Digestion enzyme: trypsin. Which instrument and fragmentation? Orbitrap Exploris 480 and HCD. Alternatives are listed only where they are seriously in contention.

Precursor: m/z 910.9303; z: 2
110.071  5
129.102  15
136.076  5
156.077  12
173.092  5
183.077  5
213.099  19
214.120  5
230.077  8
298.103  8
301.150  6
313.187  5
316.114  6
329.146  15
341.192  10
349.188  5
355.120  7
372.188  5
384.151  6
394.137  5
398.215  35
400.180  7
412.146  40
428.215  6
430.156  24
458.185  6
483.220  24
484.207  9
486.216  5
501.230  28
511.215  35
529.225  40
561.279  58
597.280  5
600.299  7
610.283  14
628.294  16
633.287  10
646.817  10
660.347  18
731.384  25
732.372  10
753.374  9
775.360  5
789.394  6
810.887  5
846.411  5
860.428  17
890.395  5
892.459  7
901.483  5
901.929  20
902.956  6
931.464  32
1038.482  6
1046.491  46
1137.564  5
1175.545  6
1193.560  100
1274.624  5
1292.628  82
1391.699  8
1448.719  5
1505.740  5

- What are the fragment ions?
  y1 156.077 | y2 213.099 | y3 341.192 | y4 398.215 | y5 561.279 | y6 660.347 | y7 731.384 | y8 860.428 | y9 931.464 | y10 1046.491 | y11 1193.560 | y11++ 597.280 | y12 1292.628 | y12++ 646.817 | y13 1391.699 | y14 1448.719 | y15 1505.740 | y15++ 753.374 | y16++ 810.887 | y17++ 846.411 | b3 316.114 | b5 430.156 | b6 529.225 | b7 628.294 | b8 775.360 | b9 890.395 | y11-H2O 1175.545 | y12-H2O 1274.624 | b2-H2O 183.077 | b3-H2O 298.103 | b5-H2O 412.146 | b6-H2O 511.215 | b7-H2O 610.283 | a2 173.092 | a6 501.230 | a7 600.299 | parent-H2O++ 901.929 | int GGV 214.120 | int DGG 230.077 | int GGVV 313.187 | int DGGV 329.146 | int YGK 349.188 | immonium H 110.071 | immonium Y 136.076

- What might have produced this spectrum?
  EADGGVVFDAEAVYGKGH (99%)

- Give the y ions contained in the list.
  y1, y2, y3, y4, y5, y6, y7, y8, y9, y10, y11, y12, y13, y14, y15, y16 and y17.

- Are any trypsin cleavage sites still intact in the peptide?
  1 altogether: after K16.

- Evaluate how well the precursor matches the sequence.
  Theory gives m/z 910.9261; the error is then +4.6 ppm.

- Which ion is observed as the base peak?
  m/z 1193.560 is y11: the last 11 residues (FDAEAVYGKGH), charge 1+.